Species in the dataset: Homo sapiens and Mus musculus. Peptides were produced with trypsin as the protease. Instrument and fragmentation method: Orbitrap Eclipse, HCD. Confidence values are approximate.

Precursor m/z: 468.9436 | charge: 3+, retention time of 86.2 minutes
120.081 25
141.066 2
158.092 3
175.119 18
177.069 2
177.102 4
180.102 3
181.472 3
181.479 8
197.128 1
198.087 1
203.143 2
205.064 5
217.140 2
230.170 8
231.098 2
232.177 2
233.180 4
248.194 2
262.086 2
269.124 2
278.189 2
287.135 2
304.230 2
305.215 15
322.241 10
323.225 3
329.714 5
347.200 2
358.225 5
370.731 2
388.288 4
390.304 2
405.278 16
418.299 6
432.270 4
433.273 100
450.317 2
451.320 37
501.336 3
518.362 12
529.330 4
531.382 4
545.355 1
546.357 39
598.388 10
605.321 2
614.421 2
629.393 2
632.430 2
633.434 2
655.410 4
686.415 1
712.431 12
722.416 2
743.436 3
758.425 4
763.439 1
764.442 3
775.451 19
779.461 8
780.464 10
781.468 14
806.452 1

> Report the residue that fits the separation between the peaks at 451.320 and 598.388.
Taking the difference yields 147.068, in agreement with phenylalanine (F), residue mass 147.068.

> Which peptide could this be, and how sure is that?
[TMTpro]-QIM[Oxidation]GGFK[TMTpro] [99%]

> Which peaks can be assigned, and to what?
- y(1), 451.320
- y(2), 598.388
- y(3), 655.410
- y(4), 712.431
- b(1), 433.273
- b(2), 546.357
- b(2)-17, 529.330
- b(3)-64, 629.393
- b(4)-64, 686.415
- b(5)-64, 743.436
- a(1), 405.278
- a(2), 518.362
- int(M[Oxidation]G-28), 177.069
- int(M[Oxidation]G), 205.064
- int(M[Oxidation]GG), 262.086
- immonium F, 120.081
- cleaved tag, 305.215

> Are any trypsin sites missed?
No missed sites.

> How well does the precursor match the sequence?
Calculation gives m/z 468.9437, hence an error of -0.2 ppm.